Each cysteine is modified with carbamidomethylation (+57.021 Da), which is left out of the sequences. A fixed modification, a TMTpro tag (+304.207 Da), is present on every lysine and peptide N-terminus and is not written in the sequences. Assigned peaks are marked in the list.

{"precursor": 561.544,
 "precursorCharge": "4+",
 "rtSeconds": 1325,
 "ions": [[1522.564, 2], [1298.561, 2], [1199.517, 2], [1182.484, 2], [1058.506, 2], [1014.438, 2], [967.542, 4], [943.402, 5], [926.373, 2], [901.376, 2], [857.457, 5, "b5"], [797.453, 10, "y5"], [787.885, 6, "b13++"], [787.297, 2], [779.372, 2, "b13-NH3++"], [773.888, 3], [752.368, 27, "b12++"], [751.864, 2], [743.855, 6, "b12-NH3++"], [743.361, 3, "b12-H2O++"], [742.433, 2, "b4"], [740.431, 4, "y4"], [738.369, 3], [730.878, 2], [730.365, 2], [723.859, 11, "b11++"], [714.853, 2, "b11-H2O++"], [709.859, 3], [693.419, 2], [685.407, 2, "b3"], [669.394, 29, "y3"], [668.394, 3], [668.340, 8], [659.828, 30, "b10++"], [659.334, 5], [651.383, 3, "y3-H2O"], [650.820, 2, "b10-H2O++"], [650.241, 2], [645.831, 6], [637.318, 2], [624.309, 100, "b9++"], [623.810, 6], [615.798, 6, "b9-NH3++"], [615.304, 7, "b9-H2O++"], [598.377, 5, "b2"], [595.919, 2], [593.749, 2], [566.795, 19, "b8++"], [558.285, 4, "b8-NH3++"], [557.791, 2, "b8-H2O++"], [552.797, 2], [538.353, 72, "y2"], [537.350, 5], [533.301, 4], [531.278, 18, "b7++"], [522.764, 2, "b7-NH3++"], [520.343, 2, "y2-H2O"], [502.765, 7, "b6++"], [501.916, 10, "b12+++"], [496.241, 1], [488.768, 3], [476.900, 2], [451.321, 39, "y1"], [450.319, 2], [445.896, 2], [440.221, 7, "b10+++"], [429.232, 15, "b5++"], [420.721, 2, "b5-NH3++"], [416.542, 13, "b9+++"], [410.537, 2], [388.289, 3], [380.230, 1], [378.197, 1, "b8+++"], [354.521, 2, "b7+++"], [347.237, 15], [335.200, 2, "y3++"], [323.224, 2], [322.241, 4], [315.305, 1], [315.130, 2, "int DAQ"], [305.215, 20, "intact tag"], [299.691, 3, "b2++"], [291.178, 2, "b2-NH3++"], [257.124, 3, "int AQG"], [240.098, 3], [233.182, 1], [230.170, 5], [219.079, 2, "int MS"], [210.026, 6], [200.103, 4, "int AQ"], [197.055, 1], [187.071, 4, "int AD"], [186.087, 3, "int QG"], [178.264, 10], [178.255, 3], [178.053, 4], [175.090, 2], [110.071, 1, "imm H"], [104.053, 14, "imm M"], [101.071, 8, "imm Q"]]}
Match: RHSGDFGADAQGAMSK (prob. 0.99)
PTMs: only the fixed ones
Calculated mass: 2242.1410 Da
Intensity explained: 77%
Cleavages seen: 14 of 15
Protein's organism: Mus musculus
Observed mass: 2242.147 Da

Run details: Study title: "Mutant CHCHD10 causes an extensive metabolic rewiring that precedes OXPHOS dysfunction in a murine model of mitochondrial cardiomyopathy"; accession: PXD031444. Source organism: Mus musculus. Experimental condition: material: heart. The peptides come from proteins digested with trypsin. Data were collected with HCD fragmentation on Orbitrap Fusion Lumos.